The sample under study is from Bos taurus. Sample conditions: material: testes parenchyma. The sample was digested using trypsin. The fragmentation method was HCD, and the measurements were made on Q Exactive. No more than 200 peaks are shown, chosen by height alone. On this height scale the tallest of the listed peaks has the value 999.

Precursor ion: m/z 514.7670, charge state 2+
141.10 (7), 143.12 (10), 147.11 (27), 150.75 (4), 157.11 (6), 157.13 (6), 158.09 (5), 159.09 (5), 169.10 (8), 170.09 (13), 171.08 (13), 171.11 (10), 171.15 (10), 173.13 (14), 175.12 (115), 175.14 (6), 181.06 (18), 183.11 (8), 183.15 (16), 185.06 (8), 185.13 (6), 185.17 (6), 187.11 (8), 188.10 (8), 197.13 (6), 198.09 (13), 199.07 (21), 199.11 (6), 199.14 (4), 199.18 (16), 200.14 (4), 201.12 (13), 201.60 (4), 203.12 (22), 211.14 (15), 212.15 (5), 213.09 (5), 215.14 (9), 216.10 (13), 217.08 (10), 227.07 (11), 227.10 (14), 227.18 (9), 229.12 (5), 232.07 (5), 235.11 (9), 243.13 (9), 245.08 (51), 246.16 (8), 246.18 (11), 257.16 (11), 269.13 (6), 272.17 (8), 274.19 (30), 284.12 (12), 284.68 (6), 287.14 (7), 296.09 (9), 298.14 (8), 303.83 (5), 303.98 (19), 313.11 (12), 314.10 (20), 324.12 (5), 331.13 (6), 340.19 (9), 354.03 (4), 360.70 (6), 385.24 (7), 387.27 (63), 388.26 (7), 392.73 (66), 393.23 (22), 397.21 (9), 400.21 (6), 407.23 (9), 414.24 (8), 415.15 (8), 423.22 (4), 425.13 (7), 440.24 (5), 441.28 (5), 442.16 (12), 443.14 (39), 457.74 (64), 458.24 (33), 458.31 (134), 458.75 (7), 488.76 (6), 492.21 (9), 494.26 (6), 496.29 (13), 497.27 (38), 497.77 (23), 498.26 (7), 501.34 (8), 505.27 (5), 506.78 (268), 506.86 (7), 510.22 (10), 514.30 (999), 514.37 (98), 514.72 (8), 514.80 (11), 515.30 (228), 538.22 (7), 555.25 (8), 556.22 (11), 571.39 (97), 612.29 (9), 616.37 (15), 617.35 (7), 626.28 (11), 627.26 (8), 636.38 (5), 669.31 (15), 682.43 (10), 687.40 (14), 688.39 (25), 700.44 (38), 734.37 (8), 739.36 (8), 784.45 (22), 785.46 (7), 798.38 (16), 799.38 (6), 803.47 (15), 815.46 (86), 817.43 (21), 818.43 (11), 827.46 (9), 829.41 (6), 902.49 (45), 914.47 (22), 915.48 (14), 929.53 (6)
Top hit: EDPADILQK
Confidence: 90%
Modifications: none | Formula: C44H73N11O17 | Monoisotopic mass: 1027.5186 Da | Error: +0.8 ppm | Explained intensity: 8% | Organism: Bos taurus | Stretches of unproven order: E1-D2, L7-Q8
Marked peaks: 147.11 [y1]; 217.08 [a2]; 227.07 [b2-H2O]; 245.08 [b2]; 257.16 [y2-H2O]; 324.12 [b3-H2O]; 388.26 [y3]; 392.73 [y7 2+]; 393.23 [y7 2+ iso1]; 501.34 [y4]; 616.37 [y5]; 687.40 [y6]; 784.45 [y7]; 785.46 [y7 iso1]